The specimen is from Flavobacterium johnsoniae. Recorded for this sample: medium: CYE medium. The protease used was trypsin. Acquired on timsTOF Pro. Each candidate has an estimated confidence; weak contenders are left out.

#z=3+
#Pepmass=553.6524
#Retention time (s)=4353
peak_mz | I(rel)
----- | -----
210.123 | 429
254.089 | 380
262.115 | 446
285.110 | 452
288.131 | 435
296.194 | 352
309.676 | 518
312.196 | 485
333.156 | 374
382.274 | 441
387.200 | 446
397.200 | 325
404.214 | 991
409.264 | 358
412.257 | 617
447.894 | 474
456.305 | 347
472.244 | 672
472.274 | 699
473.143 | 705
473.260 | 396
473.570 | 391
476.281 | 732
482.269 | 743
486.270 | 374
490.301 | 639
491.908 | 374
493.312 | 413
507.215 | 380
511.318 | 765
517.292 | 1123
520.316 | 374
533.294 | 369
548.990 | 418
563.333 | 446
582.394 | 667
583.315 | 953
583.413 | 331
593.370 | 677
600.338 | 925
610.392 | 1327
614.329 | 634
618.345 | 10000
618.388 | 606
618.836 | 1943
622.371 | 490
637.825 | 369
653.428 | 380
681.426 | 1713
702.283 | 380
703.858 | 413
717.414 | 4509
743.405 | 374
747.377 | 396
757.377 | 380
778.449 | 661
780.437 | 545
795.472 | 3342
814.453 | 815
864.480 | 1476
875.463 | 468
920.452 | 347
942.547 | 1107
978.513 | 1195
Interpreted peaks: 404.21 (y4+), 517.29 (y5+), 618.35 (y6+), 309.68 (y6++), 717.41 (y7+), 864.48 (y8+), 511.32 (b5+), 610.39 (b6+), 681.43 (b7+), 795.47 (b8+), 942.55 (b9+), 600.34 (y6-H2O+), 493.31 (b5-H2O+), 593.37 (b6-NH3+), 778.45 (b8-NH3+), 582.39 (a6+), 333.16 (internal ANF)
Proposed peptide: KAPITVANFVTLAEGK (prob. 99%)
Molecular formula: C76H127N19O22 | Error: -3.0 ppm | Intensity explained: 55% | Residues whose order the peaks leave open: K1-T5, A13-K16